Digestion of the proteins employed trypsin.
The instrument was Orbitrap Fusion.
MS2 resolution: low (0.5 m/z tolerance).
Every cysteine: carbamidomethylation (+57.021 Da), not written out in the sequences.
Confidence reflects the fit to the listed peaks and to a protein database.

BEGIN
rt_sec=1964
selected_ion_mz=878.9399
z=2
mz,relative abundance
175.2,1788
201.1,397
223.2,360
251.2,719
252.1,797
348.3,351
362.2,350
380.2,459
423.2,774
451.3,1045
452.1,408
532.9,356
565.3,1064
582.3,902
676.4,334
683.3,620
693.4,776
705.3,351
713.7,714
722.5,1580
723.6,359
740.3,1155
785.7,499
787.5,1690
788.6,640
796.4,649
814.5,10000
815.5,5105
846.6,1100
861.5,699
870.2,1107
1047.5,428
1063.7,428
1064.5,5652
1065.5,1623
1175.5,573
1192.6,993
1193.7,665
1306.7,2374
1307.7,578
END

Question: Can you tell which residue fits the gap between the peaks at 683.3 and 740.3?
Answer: Gap 57.0: glycine (G), residue mass 57.0.

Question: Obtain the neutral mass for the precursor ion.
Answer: 1755.865 Da = 2 × (m/z − 1.00728).

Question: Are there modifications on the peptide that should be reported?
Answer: No reportable modification.

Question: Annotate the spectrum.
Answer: 175.2 is y1; 683.3 is y7; 740.3 is y8; 1064.5 is y11; 532.9 is y11^2+; 1192.6 is y12; 1306.7 is y13; 722.5 is y14^2+; 201.1 is b2; 451.3 is b4; 565.3 is b5; 693.4 is b6; 1047.5 is y11-17; 1175.5 is y12-17; 676.4 is b6-17; 423.2 is a4; 870.2 is parent-18^2+; 1065.5 is y11 isotope; 1193.7 is y12 isotope; 1307.7 is y13 isotope

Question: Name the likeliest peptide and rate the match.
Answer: LSIHNQPNLGGSGGYSR
How sure: 99%

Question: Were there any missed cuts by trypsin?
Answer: No.

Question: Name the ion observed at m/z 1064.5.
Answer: m/z 1064.5 corresponds to y11, i.e. the last 11 residues (PNLGGSGGYSR), charge 1+.

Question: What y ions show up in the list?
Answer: y1, y7, y8, y11, y12, y13 and y14.